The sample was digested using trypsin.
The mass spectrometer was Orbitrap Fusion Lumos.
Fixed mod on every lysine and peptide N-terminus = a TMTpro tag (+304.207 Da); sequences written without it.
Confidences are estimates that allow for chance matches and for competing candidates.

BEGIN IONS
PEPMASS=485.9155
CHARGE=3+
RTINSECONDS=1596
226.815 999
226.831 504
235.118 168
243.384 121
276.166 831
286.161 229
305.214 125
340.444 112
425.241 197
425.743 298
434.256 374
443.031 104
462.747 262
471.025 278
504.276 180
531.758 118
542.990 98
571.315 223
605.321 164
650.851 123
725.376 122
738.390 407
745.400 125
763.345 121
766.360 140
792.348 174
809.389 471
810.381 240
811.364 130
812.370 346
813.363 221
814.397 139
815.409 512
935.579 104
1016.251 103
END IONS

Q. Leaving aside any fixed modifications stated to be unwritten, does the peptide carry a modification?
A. Yes. On the peptide: oxidation on M3.

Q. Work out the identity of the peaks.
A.
276.166,y(2)+
504.276,y(4)+
738.390,y(6)+
434.256,b(1)+
571.315,b(2)+
286.161,b(2)++
815.409,b(4)+
305.214,cleaved tag

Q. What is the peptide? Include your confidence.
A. {"EHM[Oxidation]PHIDTR": "almost certain"}